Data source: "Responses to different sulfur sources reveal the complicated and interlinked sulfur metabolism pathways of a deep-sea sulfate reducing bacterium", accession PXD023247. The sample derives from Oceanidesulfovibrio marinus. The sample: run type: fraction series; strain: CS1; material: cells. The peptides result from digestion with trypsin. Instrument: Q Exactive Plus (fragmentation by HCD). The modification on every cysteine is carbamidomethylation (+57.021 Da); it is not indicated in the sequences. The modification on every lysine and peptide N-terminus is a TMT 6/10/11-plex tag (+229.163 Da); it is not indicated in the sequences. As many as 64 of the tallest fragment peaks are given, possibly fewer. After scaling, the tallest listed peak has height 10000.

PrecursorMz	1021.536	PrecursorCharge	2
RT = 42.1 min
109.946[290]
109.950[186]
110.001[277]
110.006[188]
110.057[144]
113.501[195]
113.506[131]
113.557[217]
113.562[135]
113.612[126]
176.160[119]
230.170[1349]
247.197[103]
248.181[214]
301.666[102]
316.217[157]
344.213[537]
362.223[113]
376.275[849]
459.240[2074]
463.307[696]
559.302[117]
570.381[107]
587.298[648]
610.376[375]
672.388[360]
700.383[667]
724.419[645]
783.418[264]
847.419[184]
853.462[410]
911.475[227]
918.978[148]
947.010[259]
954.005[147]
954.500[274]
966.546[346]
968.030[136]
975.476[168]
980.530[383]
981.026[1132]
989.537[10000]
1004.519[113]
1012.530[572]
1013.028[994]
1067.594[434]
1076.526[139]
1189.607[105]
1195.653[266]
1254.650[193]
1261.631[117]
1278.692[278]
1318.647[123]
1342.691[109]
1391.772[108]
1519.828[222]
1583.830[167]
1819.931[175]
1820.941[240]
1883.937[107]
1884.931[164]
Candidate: NDQLM[Oxidation]QTLENFSK, secure
Molecular formula: C82[13C]8H146N20[15N]2O29S
Share of listed intensity explained: 80%
Backbone bonds with an ion: 12 of 12
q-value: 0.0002
Residues whose order the peaks leave open: none
Fragment assignments:
* 376.275 = y1
* 463.307 = y2
* 610.376 = y3
* 724.419 = y4
* 853.462 = y5
* 966.546 = y6
* 1067.594 = y7
* 1195.653 = y8
* 1342.691 = y9
* 1583.830 = y11
* 344.213 = b1
* 459.240 = b2
* 587.298 = b3
* 700.383 = b4
* 847.419 = b5
* 975.476 = b6
* 1076.526 = b7
* 1189.607 = b8
* 1318.647 = b9
* 1278.692 = y9-CH4SO
* 1391.772 = y10-CH4SO
* 1519.828 = y11-CH4SO
* 783.418 = y11-H2O++
* 911.475 = b6-CH4SO
* 1254.650 = b9-CH4SO
* 316.217 = a1
* 559.302 = a3
* 672.388 = a4
* 989.537 = precursor-CH4SO++
* 1012.530 = precursor-H2O++
* 1013.028 = precursor-NH3++
* 230.170 = whole tag